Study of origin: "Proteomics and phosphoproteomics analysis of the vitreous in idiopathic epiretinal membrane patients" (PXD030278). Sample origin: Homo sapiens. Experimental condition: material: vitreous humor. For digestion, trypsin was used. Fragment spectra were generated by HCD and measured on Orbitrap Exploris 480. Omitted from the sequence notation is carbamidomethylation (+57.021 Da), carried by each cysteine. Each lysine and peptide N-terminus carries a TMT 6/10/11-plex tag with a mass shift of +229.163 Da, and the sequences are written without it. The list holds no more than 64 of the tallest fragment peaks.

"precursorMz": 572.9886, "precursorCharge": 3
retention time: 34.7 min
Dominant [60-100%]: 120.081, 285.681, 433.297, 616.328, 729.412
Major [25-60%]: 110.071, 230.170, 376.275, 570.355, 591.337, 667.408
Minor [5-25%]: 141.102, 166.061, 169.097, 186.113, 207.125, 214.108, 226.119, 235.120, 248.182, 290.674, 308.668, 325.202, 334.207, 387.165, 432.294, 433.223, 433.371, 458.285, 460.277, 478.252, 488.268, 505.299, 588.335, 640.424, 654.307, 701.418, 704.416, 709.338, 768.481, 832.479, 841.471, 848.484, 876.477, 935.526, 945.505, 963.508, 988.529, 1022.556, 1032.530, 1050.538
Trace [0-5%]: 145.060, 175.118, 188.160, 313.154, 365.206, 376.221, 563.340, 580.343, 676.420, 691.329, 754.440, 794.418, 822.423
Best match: E(-18.01)FQLFSSPHGK 0.90
Monoisotopic mass: 1715.9401 Da
Mass error: +2.3 ppm
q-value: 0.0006
Measured neutral mass: 1715.944 Da
Order not fixed by the main ion series: E1-F2
Peaks accounted for: 433.30: y2, 616.33: b3, 120.08: Imm-F, 729.41: b4, 285.68: y3^2, 570.36: y3, 230.17: tag ion, 667.41: y4, 110.07: Imm-H, 376.28: y1, 876.48: b5, 963.51: b6, 701.42: a4, 235.12: int. PH, 1032.53: b7-H2O, 841.47: y6, 334.21: y4^2, 1050.54: b7, 488.27: b2, 945.51: b6-H2O, 588.34: a3, 848.48: a5, 207.13: int. PH-CO, 460.28: a2, 988.53: y7, 754.44: y5